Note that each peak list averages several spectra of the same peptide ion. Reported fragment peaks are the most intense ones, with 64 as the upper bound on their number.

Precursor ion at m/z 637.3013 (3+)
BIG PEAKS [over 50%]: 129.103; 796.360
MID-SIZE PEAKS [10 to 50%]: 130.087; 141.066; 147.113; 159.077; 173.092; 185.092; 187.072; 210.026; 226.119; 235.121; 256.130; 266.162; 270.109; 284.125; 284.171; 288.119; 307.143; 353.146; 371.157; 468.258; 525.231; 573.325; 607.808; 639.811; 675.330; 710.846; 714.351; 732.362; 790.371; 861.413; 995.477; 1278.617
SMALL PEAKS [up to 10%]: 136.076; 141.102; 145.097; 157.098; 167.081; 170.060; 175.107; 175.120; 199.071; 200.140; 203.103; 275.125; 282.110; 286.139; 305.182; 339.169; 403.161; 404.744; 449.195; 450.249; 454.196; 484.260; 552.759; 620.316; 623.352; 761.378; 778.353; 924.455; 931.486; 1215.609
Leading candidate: ADTTTAAPADAKPMM[Oxidation]HHK - 50%; ADTTTAAPADAKPM[Oxidation]MHHK - 50%
Protein's organism: Escherichia coli
Peak identities (best match): 147.113 (y1), 284.171 (y2), 796.360 (y6), 924.455 (y7), 1278.617 (y11), 639.811 (y11(2+)), 675.330 (y12(2+)), 710.846 (y13(2+)), 761.378 (y14(2+)), 187.072 (b2), 288.119 (b3), 129.103 (y1-H2O), 130.087 (y1-NH3), 266.162 (y2-H2O), 732.362 (y6-CH4SO), 931.486 (y8-CH4SO), 607.808 (y11-CH4SO(2+)), 270.109 (b3-H2O), 371.157 (b4-H2O), 159.077 (a2), 284.125 (internal PAD)

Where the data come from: Material from Escherichia coli was analysed. The fragments were produced by HCD.